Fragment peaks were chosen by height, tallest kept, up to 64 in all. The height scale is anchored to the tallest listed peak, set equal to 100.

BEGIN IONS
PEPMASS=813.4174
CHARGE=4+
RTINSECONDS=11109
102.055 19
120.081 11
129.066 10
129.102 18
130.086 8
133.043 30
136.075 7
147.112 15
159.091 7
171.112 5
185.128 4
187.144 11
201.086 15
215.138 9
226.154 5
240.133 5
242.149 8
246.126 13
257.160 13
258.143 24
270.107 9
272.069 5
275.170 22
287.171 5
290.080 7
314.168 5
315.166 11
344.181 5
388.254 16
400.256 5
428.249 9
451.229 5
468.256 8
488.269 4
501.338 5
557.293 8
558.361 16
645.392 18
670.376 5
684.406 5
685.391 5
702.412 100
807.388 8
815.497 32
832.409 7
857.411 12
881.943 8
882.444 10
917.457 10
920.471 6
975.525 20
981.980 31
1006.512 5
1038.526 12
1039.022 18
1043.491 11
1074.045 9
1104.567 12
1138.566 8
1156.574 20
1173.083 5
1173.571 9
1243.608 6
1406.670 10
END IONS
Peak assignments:
| m/z | ion |
|---|---|
| 147.11 | y1 |
| 275.17 | y2 |
| 388.25 | y3 |
| 501.34 | y4 |
| 558.36 | y5 |
| 645.39 | y6 |
| 702.41 | y7 |
| 815.50 | y8 |
| 975.53 | y9 |
| 488.27 | y9++ |
| 1104.57 | y10 |
| 226.15 | b2 |
| 468.26 | b4 |
| 857.41 | b7 |
| 1043.49 | b8 |
| 1156.57 | b9 |
| 1243.61 | b10 |
| 1406.67 | b11 |
| 832.41 | b13++ |
| 881.94 | b14++ |
| 917.46 | b15++ |
| 981.98 | b16++ |
| 1038.53 | b17++ |
| 1074.05 | b18++ |
| 1138.57 | b19++ |
| 129.10 | y1-H2O |
| 130.09 | y1-NH3 |
| 257.16 | y2-H2O |
| 258.14 | y2-NH3 |
| 684.41 | y7-H2O |
| 685.39 | y7-NH3 |
| 451.23 | b4-NH3 |
| 171.11 | internal-VA |
| 185.13 | internal-LA |
| 201.09 | internal-AE |
| 242.15 | internal-IQ |
| 272.07 | internal-EC[+57.0215]-H2O |
| 290.08 | internal-EC[+57.0215] |
| 314.17 | internal-AEL |
| 315.17 | internal-IGSG |
| 428.25 | internal-KEVA |
| 102.06 | imm(E) |
| 133.04 | imm(C(cam)) |
| 136.08 | imm(Y) |
| 159.09 | imm(W) |
| 882.44 | b14++ isotope |
| 1039.02 | b17++ isotope |
Best match: KPNQPYEWISYKEVAELAEC[+57.0215]IGSGLIQK
Posterior probability: 99%
Mods: carbamidomethylation on C20; Chemical formula: C147H228N36O45S; Precursor error: +0.8 ppm; Cleavages seen: 22 of 27; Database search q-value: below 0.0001; Protein match: Long-chain-fatty-acid--CoA ligase 1 (Acsl1, P41216); Residues: 114-141; Neutral mass: 3249.640 Da; Order not shown by the fragments: K1-P2, N3-Q4, P5-E7, K12-E13

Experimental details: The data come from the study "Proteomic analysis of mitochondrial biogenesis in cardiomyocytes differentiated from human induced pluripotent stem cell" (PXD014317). Species in the dataset: Homo sapiens and Mus musculus. The sample: material: heart; time: adult (90 days); extract: mitochondria-enriched protein extract. Cleavage enzyme: trypsin. Instrument: Q Exactive.